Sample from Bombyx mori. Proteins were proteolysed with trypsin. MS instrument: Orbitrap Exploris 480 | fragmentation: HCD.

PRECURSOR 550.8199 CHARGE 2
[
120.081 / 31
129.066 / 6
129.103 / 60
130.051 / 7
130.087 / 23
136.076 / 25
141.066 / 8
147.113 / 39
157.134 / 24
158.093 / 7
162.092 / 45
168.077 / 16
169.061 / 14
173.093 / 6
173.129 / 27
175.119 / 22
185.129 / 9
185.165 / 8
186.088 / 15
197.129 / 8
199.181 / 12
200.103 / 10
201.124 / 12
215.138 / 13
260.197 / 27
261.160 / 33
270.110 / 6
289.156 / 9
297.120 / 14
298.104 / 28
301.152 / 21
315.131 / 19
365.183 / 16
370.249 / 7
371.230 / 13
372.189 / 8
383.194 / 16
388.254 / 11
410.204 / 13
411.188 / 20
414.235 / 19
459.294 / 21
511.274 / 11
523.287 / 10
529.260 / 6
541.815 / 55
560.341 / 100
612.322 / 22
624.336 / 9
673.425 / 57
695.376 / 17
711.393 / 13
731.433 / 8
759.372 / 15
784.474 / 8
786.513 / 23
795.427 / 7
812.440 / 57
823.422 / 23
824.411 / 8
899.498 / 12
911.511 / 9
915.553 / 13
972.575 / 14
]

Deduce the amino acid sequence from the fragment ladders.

The precursor at m/z 550.8199, charge 2+, has a neutral mass of 1099.625 Da.

Series: y; read from: C-terminus; start: water plus a proton (19.018):
y1 147.113: +128.095 = K
y2 260.197: +113.084 = L/I
y3 388.254: +128.057 = Q
y4 459.294: +71.040 = A
y5 560.341: +101.047 = T
y6 673.425: +113.084 = L/I
y7 786.513: +113.088 = L/I
y8 915.553: +129.040 = E
y9 972.575: +57.022 = G
Beyond the last y ion, up to the whole peptide (MH+): 128.06 = Q

b ladder, starting at 1.007 for a proton, read from the N-terminus:
b2 186.088: +185.081 = a gap consistent with A + N, or G + Q
b3 315.131: +129.043 = E

The matching peptide is QGELITAQLK; 1099.624 Da is its calculated mass. The mass differences alone cannot distinguish L from I.

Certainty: 99%
Assigned peaks: y1 147.113, y2 260.197, y3 388.254, y4 459.294, y5 560.341, y6 673.425, y7 786.513, y8 915.553, y9 972.575, b2 186.088, b3 315.131, y1-H2O 129.103, y1-NH3 130.087, y3-NH3 371.230, b2-H2O 168.077, b2-NH3 169.061, b3-H2O 297.120, b3-NH3 298.104, b4-H2O 410.204, b4-NH3 411.188, b5-H2O 523.287, b6-H2O 624.336, b7-H2O 695.376, b8-NH3 824.411, a2 158.093, precursor-H2O^2 541.815, int. TA 173.093, int. IT-H2O 197.129, int. AQ 200.103, int. IT 215.138, int. TAQ 301.152, int. ITAQ 414.235